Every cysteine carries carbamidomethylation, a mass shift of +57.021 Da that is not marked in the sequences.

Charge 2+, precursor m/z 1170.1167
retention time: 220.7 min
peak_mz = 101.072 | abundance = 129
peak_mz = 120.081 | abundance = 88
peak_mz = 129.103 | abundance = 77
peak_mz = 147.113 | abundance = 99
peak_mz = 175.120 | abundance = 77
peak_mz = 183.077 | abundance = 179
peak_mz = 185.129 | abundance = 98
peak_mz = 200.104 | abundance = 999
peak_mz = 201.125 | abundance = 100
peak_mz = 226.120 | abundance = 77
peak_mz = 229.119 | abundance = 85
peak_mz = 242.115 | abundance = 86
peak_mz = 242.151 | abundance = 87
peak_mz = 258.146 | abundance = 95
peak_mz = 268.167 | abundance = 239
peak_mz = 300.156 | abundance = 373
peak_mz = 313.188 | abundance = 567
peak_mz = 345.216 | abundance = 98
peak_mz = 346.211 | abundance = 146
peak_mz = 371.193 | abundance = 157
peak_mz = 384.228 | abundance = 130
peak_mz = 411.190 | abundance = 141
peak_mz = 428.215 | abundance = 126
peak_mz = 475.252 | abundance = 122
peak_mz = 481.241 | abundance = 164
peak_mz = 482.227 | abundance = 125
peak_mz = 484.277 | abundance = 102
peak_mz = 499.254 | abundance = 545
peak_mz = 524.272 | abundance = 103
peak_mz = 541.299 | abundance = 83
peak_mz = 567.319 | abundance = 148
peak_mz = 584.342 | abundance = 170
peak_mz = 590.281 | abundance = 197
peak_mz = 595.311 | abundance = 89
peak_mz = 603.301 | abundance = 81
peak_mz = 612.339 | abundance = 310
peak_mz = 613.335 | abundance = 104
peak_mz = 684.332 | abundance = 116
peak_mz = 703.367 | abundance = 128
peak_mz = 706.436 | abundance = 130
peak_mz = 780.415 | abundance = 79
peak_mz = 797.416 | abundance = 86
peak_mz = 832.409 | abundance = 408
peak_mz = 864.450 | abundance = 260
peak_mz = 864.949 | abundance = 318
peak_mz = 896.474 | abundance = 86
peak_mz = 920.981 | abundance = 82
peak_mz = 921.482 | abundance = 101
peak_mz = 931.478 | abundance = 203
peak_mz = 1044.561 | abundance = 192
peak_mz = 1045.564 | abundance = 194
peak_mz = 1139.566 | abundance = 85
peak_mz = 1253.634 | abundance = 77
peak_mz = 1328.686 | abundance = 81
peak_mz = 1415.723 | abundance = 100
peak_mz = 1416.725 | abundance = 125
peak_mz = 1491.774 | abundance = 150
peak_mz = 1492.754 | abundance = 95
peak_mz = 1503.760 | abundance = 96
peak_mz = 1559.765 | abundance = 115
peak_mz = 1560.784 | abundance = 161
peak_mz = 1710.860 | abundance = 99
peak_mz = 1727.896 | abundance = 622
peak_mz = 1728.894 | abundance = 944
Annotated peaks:
| m/z | ion |
|---|---|
| 101.072 | immonium Q |
| 129.103 | y1-H2O |
| 147.113 | y1 |
| 183.077 | b2-NH3 |
| 185.129 | int IA |
| 200.104 | b2 |
| 201.125 | int DL-CO |
| 226.120 | int PAG |
| 229.119 | int DL |
| 242.151 | int QI |
| 258.146 | y2-NH3 |
| 300.156 | int IAD |
| 313.188 | b3 |
| 346.211 | y3 |
| 384.228 | b4 |
| 428.215 | int QIAD |
| 475.252 | y4 |
| 481.241 | b5-H2O |
| 482.227 | b5-NH3 |
| 499.254 | b5 |
| 584.342 | a6 |
| 590.281 | y5 |
| 595.311 | b6-NH3 |
| 612.339 | b6 |
| 703.367 | y6 |
| 780.415 | b8 |
| 832.409 | y7 |
| 864.450 | y17^2 |
| 864.949 | y17^2 isotope |
| 920.981 | y18^2 |
| 921.482 | y18^2 isotope |
| 931.478 | y8 |
| 1044.561 | y9 |
| 1045.564 | y9 isotope |
| 1415.723 | y13 |
| 1416.725 | y13 isotope |
| 1710.860 | y17-NH3 |
| 1727.896 | y17 |
| 1728.894 | y17 isotope |
Possible sequences:
  AQIADLPAGSSGNILVELDEAQK (confidence 99%)
Modifications: none | Formula: C100H167N27O37 | Precursor mass error: +7.4 ppm | Explained intensity: 76% | Protein match: TATA-binding protein-associated factor 172 (BTAF1, O14981) | Protein positions: 996-1018 | Species: Homo sapiens

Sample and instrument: Material from Homo sapiens was analysed. Protease used: trypsin. Fragmentation: HCD.